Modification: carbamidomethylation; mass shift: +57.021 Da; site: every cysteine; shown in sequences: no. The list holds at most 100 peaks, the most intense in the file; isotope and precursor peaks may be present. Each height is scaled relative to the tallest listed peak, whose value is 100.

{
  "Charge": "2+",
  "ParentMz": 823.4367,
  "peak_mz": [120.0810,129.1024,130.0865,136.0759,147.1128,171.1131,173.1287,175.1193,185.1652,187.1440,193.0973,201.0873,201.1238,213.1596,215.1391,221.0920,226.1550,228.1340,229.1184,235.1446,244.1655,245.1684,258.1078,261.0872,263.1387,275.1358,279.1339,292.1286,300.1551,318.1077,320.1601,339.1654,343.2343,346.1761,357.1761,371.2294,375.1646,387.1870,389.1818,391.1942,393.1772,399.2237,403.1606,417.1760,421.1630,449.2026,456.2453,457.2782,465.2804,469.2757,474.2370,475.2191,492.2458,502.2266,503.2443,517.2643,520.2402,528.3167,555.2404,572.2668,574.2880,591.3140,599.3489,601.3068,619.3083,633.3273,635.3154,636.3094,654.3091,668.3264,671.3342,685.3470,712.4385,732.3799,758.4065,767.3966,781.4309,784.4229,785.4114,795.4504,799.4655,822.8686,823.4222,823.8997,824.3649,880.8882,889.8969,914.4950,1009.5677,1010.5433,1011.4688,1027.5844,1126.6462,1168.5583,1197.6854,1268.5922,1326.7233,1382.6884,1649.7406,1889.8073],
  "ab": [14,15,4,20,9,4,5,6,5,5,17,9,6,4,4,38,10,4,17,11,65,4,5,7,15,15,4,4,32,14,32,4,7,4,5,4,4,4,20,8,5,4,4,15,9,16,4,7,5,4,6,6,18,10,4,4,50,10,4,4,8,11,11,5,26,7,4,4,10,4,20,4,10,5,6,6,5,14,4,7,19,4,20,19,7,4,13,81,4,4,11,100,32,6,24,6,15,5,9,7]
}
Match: GYVEAVLN(+0.98)SLAANVPK (99%)
Chemical formula: C74H120N18O24 | Precursor error: -8.2 ppm | Bonds covered: 14 of 15 | Precursor neutral mass: 1644.859 Da
Matched peaks:
y1-H2O: 129.1024
y1-NH3: 130.0865
imm Y: 136.0759
y1: 147.1128
int. AV: 171.1131
int. SL-CO: 173.1287
int. VL-CO: 185.1652
a2: 193.0973
int. EA: 201.0873
int. SL: 201.1238
int. VL: 213.1596
b2: 221.0920
y2-H2O: 226.1550
int. VE: 229.1184
int. YV-CO: 235.1446
y2: 244.1655
y2 13C: 245.1684
int. YV: 263.1387
int. VEA: 300.1551
b3: 320.1601
y3: 343.2343
int. N(+0.98)SLA: 387.1870
int. VEAV: 399.2237
b4: 449.2026
y4: 457.2782
a5: 492.2458
b5-H2O: 502.2266
b5: 520.2402
y5: 528.3167
a6: 591.3140
y6: 599.3489
b6: 619.3083
y7: 712.4385
y8: 799.4655
y9: 914.4950
y10-H2O: 1009.5677
y10-NH3: 1010.5433
y10: 1027.5844
y11: 1126.6462
y12: 1197.6854
y13: 1326.7233

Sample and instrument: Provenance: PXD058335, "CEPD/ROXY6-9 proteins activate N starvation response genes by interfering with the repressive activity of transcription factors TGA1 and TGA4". Source species: Arabidopsis thaliana. Recorded for this sample: strain: Col-0; material: root; treatment: biotin 150 µM, 1 h; extract: streptavidin pull-down of biotinylated proteins. The proteins underwent trypsin digestion. The spectra were recorded on Q Exactive HF. Fragment m/z values are singly charged equivalents where a charge could be assigned, and as recorded otherwise.